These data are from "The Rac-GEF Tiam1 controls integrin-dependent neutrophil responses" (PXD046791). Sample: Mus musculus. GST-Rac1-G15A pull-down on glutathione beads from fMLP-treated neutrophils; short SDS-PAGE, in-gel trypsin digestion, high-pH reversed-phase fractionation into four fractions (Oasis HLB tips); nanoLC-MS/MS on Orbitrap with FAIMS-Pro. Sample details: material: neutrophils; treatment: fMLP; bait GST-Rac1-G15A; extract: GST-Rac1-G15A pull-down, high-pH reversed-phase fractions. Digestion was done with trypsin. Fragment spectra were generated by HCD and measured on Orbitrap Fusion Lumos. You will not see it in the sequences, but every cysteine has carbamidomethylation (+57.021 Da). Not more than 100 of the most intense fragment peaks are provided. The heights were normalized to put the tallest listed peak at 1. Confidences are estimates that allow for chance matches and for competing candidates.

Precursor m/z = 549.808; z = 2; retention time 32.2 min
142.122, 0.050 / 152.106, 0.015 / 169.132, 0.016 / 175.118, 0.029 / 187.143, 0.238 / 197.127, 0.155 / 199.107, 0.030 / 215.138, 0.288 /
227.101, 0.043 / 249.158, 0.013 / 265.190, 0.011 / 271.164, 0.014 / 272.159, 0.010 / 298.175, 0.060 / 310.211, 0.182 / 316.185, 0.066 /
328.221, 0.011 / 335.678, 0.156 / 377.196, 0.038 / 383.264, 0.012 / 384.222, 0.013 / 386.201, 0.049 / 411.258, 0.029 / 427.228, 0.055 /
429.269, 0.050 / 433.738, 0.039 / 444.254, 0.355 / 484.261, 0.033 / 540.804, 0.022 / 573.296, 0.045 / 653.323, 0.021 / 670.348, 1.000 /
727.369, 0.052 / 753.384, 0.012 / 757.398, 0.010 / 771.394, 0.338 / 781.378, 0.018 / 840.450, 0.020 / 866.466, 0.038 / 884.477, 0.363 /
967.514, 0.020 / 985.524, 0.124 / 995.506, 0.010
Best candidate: ITLTPEPATR, 99%
Bond coverage: 7 of 9
Protein: Myeloperoxidase (Mpo, P11247)
Protein's organism: Mus musculus
Residues whose order the peaks leave open: P7-T9
Explained peaks:
670.348: y6
884.477: y8
444.254: y4
771.394: y7
215.138: b2
187.143: a2
310.211: b3-H2O
335.678: y6^2+
197.127: b2-H2O
985.524: y9
316.185: int TLT
298.175: int TLT-H2O
427.228: y4-NH3
429.269: b4
386.201: y7^2+
573.296: y5
227.101: int PE
433.738: y8-H2O^2+
866.466: y8-H2O
377.196: y7-H2O^2+
484.261: y9-H2O^2+
199.107: int TP
175.118: y1
411.258: b4-H2O
540.804: prec-H2O^2+
653.323: y6-NH3
967.514: y9-H2O
753.384: y7-H2O
328.221: b3